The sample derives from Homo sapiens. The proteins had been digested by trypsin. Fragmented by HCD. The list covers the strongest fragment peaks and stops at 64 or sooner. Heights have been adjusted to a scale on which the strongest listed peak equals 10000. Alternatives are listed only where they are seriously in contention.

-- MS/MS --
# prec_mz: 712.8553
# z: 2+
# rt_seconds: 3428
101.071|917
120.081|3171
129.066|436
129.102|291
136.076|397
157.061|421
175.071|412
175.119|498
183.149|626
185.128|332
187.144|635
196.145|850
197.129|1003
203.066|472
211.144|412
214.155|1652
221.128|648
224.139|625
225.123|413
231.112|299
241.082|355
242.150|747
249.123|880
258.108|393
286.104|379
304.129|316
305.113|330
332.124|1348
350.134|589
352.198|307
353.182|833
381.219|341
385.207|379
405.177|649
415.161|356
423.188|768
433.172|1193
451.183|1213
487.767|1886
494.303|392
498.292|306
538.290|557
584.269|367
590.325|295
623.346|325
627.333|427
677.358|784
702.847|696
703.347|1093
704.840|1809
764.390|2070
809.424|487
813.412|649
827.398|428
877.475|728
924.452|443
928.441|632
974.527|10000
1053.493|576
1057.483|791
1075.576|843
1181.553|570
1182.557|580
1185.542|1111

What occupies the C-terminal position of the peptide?
Arginine, symbol R.

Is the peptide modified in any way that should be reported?
Yes - deamidation on N1.

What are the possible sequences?
N(deam)SFTPLSSSNTIR, confident

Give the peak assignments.
120.081 imm. F, 175.071 a(2), 175.119 y(1), 183.149 internal PL-CO, 203.066 b(2), 211.144 internal PL, 221.128 internal FT-CO, 231.112 internal FT-H2O, 249.123 internal FT, 332.124 b(3)-H2O, 350.134 b(3), 385.207 internal PLSS, 423.188 a(4), 433.172 b(4)-H2O, 451.183 b(4), 487.767 y(9)(2+), 538.290 y(10)(2+), 590.325 y(5), 677.358 y(6), 764.390 y(7), 877.475 y(8), 974.527 y(9), 1075.576 y(10)